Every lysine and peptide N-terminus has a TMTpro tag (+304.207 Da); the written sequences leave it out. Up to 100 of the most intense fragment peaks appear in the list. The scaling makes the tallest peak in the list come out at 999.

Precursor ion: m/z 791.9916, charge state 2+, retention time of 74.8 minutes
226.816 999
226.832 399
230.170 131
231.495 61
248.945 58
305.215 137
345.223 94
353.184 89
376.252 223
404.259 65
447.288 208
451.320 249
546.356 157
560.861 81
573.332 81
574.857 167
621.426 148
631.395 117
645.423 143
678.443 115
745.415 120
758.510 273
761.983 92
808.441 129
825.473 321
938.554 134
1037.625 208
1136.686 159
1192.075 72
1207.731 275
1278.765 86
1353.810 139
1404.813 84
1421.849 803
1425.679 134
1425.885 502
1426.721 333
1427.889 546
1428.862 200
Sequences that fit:
1. AAVVLPHGVLFR (0.99)
PTMs: only the fixed ones; Theoretical neutral mass: 1581.9680 Da; Explained intensity: 32%; Backbone bonds with an ion: 7 of 11; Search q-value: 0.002; Protein match: site-specific DNA-methyltransferase (adenine-specific) (hsdM, Q6MH61); Location: 336-347; Taxon: Bdellovibrio bacteriovorus; Neutral mass: 1581.969 Da
Matched peaks: intact tag 305.215, b(1) 376.252, b(2) 447.288, b(3) 546.356, b(9) 2+ 574.857, b(10) 2+ 631.395, b(4) 645.423, b(5) 758.510, y(7)-NH3 808.441, y(7) 825.473, y(8) 938.554, y(9) 1037.625, y(10) 1136.686, y(11) 1207.731

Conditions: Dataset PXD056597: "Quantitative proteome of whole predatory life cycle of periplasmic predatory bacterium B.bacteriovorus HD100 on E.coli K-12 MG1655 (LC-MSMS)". The sample was prepared from Bdellovibrio bacteriovorus HD100. Conditions of this sample: strain: HD100 and K-12 MG1655; material: cell pellet; genotype: wild type; medium: Ca/HEPES buffer. The digestion used trypsin. Recorded on Orbitrap Fusion Lumos.